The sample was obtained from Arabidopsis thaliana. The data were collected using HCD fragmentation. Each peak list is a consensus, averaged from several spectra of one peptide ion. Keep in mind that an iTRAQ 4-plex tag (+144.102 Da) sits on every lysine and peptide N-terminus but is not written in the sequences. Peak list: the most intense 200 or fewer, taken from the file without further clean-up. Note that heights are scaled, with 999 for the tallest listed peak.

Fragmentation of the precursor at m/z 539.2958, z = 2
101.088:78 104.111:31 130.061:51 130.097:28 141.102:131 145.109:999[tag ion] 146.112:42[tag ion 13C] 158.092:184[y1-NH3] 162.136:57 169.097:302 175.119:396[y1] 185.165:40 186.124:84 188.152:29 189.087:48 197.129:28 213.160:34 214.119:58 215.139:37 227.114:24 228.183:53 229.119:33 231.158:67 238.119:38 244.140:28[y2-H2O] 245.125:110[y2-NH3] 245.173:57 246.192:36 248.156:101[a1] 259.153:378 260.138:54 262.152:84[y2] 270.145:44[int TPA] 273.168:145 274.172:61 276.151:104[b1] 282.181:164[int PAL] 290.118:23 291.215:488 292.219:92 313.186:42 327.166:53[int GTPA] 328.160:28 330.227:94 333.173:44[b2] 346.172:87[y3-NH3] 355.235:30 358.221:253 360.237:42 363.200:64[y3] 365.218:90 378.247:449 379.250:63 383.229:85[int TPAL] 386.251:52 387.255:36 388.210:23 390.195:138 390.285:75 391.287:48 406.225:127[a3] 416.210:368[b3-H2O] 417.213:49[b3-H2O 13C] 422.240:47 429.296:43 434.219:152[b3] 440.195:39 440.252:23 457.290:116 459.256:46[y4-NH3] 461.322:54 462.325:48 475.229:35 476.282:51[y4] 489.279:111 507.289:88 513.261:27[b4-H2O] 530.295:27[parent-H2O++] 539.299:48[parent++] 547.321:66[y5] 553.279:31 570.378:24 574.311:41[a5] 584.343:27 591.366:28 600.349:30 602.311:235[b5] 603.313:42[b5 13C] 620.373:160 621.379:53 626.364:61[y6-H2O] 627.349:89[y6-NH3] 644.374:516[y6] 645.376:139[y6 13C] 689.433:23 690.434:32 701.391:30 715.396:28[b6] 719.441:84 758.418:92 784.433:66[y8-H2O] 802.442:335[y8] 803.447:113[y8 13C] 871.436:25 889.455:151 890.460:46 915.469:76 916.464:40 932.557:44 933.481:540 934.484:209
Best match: MGTPALTSR
ID confidence: 0.99
Mods: only the fixed ones
Theoretical neutral mass: 1076.5770 Da
Share of listed intensity explained: 45%
Bonds covered: 8 of 8